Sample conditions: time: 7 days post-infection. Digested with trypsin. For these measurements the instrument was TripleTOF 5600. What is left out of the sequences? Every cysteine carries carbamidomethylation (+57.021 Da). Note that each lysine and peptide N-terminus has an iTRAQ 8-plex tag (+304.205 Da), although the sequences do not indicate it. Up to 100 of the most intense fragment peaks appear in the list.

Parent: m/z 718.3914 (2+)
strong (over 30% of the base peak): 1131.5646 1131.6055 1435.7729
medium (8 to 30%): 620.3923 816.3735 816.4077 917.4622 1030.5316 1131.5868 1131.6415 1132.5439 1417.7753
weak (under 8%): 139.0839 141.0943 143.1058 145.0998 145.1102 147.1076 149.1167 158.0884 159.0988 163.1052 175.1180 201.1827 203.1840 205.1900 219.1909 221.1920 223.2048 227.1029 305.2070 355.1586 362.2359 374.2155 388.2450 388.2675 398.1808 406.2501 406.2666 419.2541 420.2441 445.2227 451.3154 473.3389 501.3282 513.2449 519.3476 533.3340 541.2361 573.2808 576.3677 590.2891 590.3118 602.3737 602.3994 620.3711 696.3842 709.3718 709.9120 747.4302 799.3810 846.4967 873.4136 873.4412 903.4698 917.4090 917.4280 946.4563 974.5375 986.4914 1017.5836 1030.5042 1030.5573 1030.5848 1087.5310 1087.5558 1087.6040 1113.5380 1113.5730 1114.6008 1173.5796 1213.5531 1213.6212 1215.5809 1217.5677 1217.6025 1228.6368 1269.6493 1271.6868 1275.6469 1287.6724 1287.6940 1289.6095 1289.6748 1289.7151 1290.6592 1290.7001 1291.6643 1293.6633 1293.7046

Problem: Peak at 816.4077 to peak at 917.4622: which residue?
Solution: Observed 101.0545, residue mass 101.0477, matched to threonine (T).

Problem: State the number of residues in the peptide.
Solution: 9 amino acid residues.

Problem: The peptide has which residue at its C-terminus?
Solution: Arginine (R)

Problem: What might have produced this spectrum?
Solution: {"TLTPEQWTR": 0.99}

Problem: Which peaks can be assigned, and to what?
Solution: {"y6": 816.4077, "y8": 1030.5316, "b3": 620.3923, "y7": 917.4622, "y1": 175.1180, "y4": 590.3118, "b1": 406.2666, "y6-17": 799.3810, "b2": 519.3476, "b5": 846.4967, "b3-18": 602.3737, "b2-18": 501.3282, "b6": 974.5375, "y4-17": 573.2808, "y3-17": 445.2227}

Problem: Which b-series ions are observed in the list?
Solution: b1, b2, b3, b5 and b6.